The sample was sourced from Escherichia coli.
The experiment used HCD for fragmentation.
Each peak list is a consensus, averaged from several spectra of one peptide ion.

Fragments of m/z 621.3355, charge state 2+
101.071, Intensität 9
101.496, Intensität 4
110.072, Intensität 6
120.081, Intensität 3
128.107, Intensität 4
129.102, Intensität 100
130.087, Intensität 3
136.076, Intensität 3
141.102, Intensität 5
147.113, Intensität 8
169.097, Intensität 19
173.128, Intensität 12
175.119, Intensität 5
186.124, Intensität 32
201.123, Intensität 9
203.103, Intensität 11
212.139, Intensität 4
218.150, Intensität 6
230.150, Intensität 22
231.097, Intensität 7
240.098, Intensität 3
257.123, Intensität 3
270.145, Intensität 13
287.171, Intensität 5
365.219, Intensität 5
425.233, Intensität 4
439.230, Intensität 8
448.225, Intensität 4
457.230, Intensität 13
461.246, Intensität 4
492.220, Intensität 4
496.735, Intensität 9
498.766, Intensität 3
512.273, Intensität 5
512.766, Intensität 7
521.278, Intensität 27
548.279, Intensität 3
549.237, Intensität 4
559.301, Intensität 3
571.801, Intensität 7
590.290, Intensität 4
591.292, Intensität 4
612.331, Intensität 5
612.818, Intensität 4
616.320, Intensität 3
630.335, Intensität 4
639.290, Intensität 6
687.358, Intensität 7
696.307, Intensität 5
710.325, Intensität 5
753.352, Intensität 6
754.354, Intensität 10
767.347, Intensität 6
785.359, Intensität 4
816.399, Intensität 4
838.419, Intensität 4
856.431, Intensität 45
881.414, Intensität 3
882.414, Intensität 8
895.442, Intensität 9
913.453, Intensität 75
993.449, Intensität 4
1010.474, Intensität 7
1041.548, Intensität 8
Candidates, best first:
- VTKPEAGH[+57.0215]FAK [fairly confident]
Mods: carbamidomethylation on H8; Share of listed intensity explained: 54%; Protein: Large ribosomal subunit protein uL3 (rplC, P60438); Residues: 60-70; Organism: Escherichia coli; Order not shown by the fragments: none
Labelled peaks:
ion	m/z
y1 +K	147.113
y2 +A	218.150
y3 +F	365.219
y4 +H[+57.0215]	559.301
y5 +G	616.320
y6 +A	687.358
y7 +E	816.399
y8 +P	913.453
y8^2	457.230
y9 +K	1041.548
y9^2	521.278
y10^2 +T	571.801
b2 +VT	201.123
b8^2	439.230
b9^2 +F	512.766
b10^2 +A	548.279
y1-H2O	129.102
y1-NH3	130.087
y8-H2O	895.442
y8-H2O^2	448.225
y9-H2O^2	512.273
a2	173.128
precursor-H2O^2	612.331
precursor-NH3^2	612.818
internal PEAGH[+57.0215]	549.237
internal PEAGH[+57.0215]F	696.307
imm(H)	110.072
imm(F)	120.081